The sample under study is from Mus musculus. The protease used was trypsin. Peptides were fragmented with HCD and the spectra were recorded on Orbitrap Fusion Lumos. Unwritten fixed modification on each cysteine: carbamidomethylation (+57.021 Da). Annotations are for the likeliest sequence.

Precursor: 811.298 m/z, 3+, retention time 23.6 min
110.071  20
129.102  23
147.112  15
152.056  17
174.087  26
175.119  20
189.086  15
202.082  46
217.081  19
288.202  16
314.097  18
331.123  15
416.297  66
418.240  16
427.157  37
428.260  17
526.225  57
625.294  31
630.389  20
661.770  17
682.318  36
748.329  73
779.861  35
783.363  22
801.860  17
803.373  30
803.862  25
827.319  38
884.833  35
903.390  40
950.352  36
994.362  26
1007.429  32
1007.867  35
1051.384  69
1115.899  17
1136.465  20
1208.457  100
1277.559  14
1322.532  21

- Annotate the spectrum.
  147.112: y1
418.240: y3
1007.429: y8
1136.465: y9
1322.532: y11
661.770: y11++
827.319: y14++
884.833: y15++
950.352: y16++
1007.867: y17++
1051.384: y18++
1115.899: y19++
202.082: b2
331.123: b3
129.102: y1-H2O
314.097: b3-NH3
174.087: a2

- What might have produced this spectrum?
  {"NSESDMDSEDGEESEEEDRDK": 0.99}

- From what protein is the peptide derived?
  Myb-binding protein 1A (Mybbp1a, Q7TPV4), residues 729 to 749.

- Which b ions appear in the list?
  b2 and b3.

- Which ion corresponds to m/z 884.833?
  m/z: 884.833 | Ion: y15++ | Description: the last 15 residues (DSEDGEESEEEDRDK), charge 2+